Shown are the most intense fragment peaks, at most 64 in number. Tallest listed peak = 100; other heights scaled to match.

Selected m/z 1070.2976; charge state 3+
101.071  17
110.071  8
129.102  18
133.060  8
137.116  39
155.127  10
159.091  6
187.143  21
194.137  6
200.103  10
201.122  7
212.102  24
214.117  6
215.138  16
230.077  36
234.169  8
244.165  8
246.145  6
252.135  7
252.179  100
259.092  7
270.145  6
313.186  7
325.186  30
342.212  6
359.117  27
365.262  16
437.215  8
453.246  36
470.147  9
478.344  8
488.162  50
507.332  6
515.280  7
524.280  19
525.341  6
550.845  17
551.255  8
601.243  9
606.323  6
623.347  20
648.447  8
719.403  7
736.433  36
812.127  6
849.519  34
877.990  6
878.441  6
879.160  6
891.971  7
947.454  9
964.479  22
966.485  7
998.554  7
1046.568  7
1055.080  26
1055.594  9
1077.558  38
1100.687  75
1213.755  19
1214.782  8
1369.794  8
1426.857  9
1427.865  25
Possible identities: {"NDEELNK[Label:13C(6)15N(2)]LLGK[Label:13C(6)15N(2)]VTIAQGGVLPNIQAVLLPK[Label:13C(6)15N(2)]": "90%"}
Calculated monoisotopic mass: 3207.8657 Da
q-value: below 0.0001
Measured neutral mass: 3207.871 Da
Order not shown by the fragments: N1-D2, N6-L8, G10-Q16, G17-V19, P21-Q24, A25-V26
What each peak is:
ion	m/z
immonium Q	101.071
y1-H2O	137.116
y1	155.127
int(TI-CO)	187.143
int(GK[Label:13C(6)15N(2)])	194.137
int(AQ)	200.103
int(VT)	201.122
int(PN)	212.102
int(GGV)	214.117
int(TI)	215.138
b2	230.077
y2-H2O	234.169
y2	252.179
int(EE)	259.092
int(IAQ)	313.186
int(LPN)	325.186
b3	359.117
y3	365.262
int(PNIQ)	453.246
b4-H2O	470.147
y4	478.344
b4	488.162
int(PNIQA)	524.280
y10++	550.845
b5	601.243
int(PNIQAV)	623.347
y6	648.447
b8-NH3	947.454
b8	964.479
b19++	998.554
b20-NH3++	1046.568
b20++	1055.080
b9	1077.558
y10	1100.687
y11	1213.755
y14	1426.857

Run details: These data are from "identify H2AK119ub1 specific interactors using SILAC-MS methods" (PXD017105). Species: Homo sapiens. The sample: strain: HEK293T; material: nuclear extract pull-down; extract: mononucleosome pull-down, in-gel digest; bait: H2AK119ub1 mononucleosome and unmodified H2A mononucleosome mixed. The digest was prepared with trypsin. MS/MS on Q Exactive, fragmentation by HCD.